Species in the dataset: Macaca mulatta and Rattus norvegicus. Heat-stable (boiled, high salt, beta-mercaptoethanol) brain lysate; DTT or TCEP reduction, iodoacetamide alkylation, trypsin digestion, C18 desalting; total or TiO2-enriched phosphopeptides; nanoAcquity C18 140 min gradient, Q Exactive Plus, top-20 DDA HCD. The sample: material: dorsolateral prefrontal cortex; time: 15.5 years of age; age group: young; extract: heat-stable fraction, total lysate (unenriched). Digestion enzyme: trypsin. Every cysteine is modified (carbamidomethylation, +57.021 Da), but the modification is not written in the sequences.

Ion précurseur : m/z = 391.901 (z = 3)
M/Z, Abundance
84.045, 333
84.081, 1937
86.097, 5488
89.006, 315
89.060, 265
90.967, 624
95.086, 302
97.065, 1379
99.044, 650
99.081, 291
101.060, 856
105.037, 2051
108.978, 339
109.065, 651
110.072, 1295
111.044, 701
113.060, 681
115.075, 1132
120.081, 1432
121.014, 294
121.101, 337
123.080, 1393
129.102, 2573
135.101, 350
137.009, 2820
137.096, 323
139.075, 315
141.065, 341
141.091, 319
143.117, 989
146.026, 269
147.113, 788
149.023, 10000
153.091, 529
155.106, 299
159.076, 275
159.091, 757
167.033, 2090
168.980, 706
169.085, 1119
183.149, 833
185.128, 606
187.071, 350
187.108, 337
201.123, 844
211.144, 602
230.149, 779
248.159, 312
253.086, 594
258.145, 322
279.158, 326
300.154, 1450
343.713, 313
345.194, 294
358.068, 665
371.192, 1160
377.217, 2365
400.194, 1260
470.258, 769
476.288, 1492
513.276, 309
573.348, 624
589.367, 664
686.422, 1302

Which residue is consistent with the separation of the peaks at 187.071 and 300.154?
The peaks are 113.083 apart, matching leucine or isoleucine (L/I) with residue mass 113.084.

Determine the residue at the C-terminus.
It is lysine (K).

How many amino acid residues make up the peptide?
11 residues.

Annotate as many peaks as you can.
  147.11 y1 +K
  248.16 y2 +T
  187.07 b2 +AD
  300.15 b3 +I
  371.19 b4 +A
  470.26 b5 +V
  129.10 y1-H2O
  230.15 y2-H2O
  377.22 y3-H2O
  476.29 y4-H2O
  589.37 y5-H2O
  686.42 y6-H2O
  343.71 y6-H2O²⁺
  159.08 a2
  84.08 immonium K-NH3
  86.10 immonium L/I
  120.08 immonium F

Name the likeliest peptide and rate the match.
#1 ADIAVPLVFTK, 0.98

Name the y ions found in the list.
y1 and y2.

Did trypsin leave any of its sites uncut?
No, none.